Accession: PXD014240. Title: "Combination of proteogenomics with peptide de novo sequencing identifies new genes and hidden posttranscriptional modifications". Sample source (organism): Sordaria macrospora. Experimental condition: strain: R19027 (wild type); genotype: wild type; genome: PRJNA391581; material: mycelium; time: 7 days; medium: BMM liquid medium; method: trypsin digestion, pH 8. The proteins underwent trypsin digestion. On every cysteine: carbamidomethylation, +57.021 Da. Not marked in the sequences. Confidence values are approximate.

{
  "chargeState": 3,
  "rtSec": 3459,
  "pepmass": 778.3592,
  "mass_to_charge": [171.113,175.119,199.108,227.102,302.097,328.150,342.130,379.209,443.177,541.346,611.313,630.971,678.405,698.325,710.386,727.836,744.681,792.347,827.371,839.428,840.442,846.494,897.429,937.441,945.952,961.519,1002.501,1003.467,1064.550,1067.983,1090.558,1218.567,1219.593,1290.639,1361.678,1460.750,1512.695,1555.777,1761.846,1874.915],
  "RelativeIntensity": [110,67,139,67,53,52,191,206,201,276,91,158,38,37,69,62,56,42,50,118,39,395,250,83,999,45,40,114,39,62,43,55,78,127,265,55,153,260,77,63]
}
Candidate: TPEDPPLEINERDEFGDGFR
Est. probability: 0.99
PTMs: none
Formula: C101H149N27O37
Protein's organism: Sordaria macrospora
Identified fragments: 171.113 is a2, 175.119 is y1, 199.108 is b2, 227.102 is PE internal, 328.150 is b3, 342.130 is PED internal, 379.209 is y3, 443.177 is b4, 698.325 is y6, 727.836 is y12^2, 744.681 is y19^3, 827.371 is y7, 897.429 is y15^2, 937.441 is y16-NH3^2, 945.952 is y16^2, 1003.467 is y17^2, 1067.983 is y18^2